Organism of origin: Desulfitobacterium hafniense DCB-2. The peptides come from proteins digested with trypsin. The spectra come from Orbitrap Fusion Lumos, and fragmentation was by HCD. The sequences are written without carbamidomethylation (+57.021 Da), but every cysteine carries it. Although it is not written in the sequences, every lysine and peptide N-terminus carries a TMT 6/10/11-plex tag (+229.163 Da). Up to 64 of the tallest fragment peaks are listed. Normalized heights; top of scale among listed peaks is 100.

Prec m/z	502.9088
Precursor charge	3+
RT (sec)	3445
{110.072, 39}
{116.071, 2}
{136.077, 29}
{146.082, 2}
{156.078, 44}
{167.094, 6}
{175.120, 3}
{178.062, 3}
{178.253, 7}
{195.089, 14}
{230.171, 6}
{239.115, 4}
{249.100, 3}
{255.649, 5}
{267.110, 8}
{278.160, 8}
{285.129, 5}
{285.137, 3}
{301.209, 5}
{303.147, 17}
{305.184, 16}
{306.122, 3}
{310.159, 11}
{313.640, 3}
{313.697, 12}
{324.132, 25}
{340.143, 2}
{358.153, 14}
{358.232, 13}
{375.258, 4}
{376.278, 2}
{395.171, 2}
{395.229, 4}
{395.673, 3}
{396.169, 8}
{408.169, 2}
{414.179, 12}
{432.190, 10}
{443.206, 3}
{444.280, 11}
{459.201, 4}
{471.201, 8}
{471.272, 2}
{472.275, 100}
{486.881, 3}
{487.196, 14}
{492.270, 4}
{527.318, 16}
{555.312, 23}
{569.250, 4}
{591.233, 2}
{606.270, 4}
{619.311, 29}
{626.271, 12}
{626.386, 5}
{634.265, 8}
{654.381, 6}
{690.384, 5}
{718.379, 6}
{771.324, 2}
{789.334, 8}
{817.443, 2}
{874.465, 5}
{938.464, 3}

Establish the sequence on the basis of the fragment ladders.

Precursor: m/z 502.9088; charge: 3+; neutral mass: 1505.705 Da.

y series, C-terminal end first, starting from the mass of water plus a proton (19.018):
y1 156.078: +137.060 = H
y2 303.147: +147.069 = F
y3 432.190: +129.043 = E
y4 569.250: +137.060 = H
y5 626.271: +57.021 = G
y6 789.334: +163.063 = Y
Final y -> MH+: 717.38 = a gap of unknown composition

Beginning at a proton (1.007), read the b ions from the N-terminus:
b1 301.209: +300.202 = A with the terminal +229.16
b2 358.232: +57.023 = G
b3 472.275: +114.043 = N
b4 619.311: +147.036 = M(+15.99)
b5 718.379: +99.068 = V
b7 938.464: +220.085 = perhaps G + Y (order unknown)

We match the spectrum to AGNM[Oxidation]VYGHEFH, calculated mass 1505.692 Da.

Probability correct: 99%
Explained peaks: 110.072 is immonium H, 136.077 is immonium Y, 156.078 is y1, 167.094 is GH-CO internal, 195.089 is GH internal, 230.171 is whole tag, 239.115 is HE-CO internal, 249.100 is HE-H2O internal, 267.110 is HE internal, 285.129 is y4^2, 285.137 is y2-H2O, 301.209 is b1, 303.147 is y2, 306.122 is GHE-H2O internal, 313.640 is y5^2, 324.132 is GHE internal, 358.153 is YGH internal, 358.232 is b2, 395.171 is y6^2, 414.179 is y3-H2O, 432.190 is y3, 444.280 is a3, 471.201 is GHEF internal, 472.275 is b3, 487.196 is YGHE internal, 555.312 is b4-CH4SO, 569.250 is y4, 619.311 is b4, 626.271 is y5, 654.381 is b5-CH4SO, 690.384 is a5, 718.379 is b5, 771.324 is y6-H2O, 789.334 is y6, 817.443 is b6-CH4SO, 874.465 is b7-CH4SO, 938.464 is b7